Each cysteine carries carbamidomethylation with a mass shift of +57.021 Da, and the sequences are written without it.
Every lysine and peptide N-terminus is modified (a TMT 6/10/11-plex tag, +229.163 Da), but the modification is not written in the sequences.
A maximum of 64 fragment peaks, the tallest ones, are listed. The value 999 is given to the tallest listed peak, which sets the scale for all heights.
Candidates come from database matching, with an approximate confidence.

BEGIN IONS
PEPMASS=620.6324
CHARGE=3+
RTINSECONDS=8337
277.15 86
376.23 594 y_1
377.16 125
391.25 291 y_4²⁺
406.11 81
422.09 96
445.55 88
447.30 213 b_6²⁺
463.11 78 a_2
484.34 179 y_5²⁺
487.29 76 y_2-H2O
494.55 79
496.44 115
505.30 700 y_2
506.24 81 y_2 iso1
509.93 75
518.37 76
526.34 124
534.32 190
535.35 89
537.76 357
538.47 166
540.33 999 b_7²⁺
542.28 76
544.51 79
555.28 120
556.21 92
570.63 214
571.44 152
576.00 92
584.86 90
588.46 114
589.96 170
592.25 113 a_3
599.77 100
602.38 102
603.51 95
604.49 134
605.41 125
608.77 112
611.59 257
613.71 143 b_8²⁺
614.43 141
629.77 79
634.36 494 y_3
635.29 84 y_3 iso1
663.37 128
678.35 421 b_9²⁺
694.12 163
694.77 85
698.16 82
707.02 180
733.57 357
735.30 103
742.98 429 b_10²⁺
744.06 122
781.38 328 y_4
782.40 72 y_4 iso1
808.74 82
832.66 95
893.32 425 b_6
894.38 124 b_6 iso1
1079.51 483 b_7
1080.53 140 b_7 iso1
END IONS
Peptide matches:
1. M[+15.9949]NESDAWFEEK | 99%
Modifications: oxidation on M1; Precursor error: -3.2 ppm; Matched intensity: 54%; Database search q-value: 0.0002; Residues the ladder does not order: M1-A6

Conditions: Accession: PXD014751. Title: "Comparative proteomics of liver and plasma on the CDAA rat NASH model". This sample is of Rattus norvegicus origin. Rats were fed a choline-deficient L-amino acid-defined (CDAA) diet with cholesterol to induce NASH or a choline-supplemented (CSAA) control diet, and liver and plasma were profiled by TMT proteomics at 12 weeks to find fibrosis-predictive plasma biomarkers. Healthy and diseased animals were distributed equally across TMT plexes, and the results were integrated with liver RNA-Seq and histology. Sample details: strain: Han Wistar (RjHan:WI); time: 12 weeks on diet; diet: CDAA and CSAA animals mixed in one TMT plex. Peptides were generated by digestion with trypsin. MS instrument: Orbitrap Fusion Lumos | fragmentation: CID. Expect fragment mass errors of up to 0.5 m/z.